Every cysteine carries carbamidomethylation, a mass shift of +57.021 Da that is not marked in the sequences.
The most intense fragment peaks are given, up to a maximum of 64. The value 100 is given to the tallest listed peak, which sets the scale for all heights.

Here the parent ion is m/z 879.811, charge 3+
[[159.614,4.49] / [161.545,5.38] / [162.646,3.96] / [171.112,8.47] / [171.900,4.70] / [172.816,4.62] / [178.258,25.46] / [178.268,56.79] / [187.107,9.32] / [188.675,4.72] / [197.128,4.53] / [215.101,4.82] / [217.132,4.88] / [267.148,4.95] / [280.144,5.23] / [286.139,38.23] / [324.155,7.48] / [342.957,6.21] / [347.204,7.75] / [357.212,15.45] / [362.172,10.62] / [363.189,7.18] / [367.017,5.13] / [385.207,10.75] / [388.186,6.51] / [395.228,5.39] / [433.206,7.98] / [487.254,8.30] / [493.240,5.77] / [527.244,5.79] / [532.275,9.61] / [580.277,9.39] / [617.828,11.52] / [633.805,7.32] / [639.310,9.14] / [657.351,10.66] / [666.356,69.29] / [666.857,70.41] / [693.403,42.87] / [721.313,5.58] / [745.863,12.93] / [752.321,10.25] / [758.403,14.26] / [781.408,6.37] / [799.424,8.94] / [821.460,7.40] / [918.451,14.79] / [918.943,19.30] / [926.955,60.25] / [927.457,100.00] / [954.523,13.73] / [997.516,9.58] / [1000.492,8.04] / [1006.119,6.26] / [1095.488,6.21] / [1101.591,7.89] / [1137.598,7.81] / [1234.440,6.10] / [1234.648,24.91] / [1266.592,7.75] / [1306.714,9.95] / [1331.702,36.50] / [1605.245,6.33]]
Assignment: LLEGSLGEPTPVLPPTSQQPPVGAPR
Est. probability: 90%
Theoretical neutral mass: 2636.4174 Da | Matched intensity: 40% | Bond coverage: 7 of 25 | Protein match: Zinc finger piccolo-type domain-containing protein (A0A8I5N092) | Measured neutral mass: 2636.411 Da
Peak annotations: 286.139 (int. PTS), 347.204 (y7++), 395.228 (b4-H2O), 617.828 (y12++), 639.310 (int. PPTSQQ), 657.351 (y13-H2O++), 666.356 (y13++), 666.857 (y13++ isotope), 693.403 (y7), 781.408 (b8-H2O), 799.424 (b8), 821.460 (y8), 997.516 (b10), 1137.598 (y11), 1234.648 (y12), 1306.714 (b13), 1331.702 (y13)

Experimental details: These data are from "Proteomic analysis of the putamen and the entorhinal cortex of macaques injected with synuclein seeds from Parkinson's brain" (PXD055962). Experimental condition: organism: Papio (baboon). The digesting enzyme was trypsin. MS instrument: Orbitrap Fusion Lumos | fragmentation: HCD.